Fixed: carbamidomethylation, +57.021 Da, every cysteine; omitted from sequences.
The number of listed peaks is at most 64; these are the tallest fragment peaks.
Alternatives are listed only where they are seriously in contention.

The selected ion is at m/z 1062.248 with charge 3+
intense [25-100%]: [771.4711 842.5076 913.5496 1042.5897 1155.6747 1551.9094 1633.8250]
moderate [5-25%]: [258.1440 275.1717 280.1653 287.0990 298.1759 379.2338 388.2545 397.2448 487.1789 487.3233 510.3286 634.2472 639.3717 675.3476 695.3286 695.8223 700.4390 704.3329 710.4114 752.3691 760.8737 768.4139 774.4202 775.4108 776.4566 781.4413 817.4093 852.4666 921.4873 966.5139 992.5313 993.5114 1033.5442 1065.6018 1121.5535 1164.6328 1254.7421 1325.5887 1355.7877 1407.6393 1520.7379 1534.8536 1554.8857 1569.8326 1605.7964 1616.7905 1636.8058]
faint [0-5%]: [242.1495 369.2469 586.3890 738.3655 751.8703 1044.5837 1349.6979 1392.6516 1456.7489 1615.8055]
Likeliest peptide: KIGM[+15.9949]TQVFAENGDLIPVTVIEAAANVVLQK
ID confidence: 0.99
Modified residues: oxidation on M4; Theoretical neutral mass: 3183.7213 Da; Bond coverage: 20 of 29; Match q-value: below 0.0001; Protein: Large ribosomal subunit protein uL3 (rplC, A0ABN3ZFE3); Observed mass: 3183.722 Da
What each peak is: 242.1495 = LQ internal, 258.1440 = y2-NH3, 275.1717 = y2, 280.1653 = PVT-H2O internal, 287.0990 = NGD internal, 298.1759 = PVT internal, 388.2545 = y3, 397.2448 = PVTV internal, 487.3233 = y4, 510.3286 = PVTVI internal, 586.3890 = y5, 639.3717 = PVTVIE internal, 675.3476 = b6, 695.3286 = b13-H2O²⁺, 695.8223 = b13-NH3²⁺, 700.4390 = y6, 704.3329 = b13²⁺, 751.8703 = b14-H2O²⁺, 752.3691 = b14-NH3²⁺, 760.8737 = b14²⁺, 771.4711 = y7, 774.4202 = b7, 776.4566 = y15²⁺, 817.4093 = b15²⁺, 842.5076 = y8, 913.5496 = y9, 921.4873 = b8, 992.5313 = b9, 1042.5897 = y10, 1121.5535 = b10, 1155.6747 = y11, 1254.7421 = y12, 1349.6979 = b26²⁺, 1355.7877 = y13, 1407.6393 = b13, 1456.7489 = b14-CH4SO, 1520.7379 = b14, 1551.9094 = y15, 1569.8326 = b15-CH4SO, 1615.8055 = b15-H2O, 1616.7905 = b15-NH3, 1633.8250 = b15

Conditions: The sample analysed here came from Bacillus atrophaeus ATCC 9372. Sample conditions: strain: ATCC 9372; material: spores; extract: SDS-PAGE single band, trypsin digest. The digestion used trypsin. Instrument | Q Exactive HF.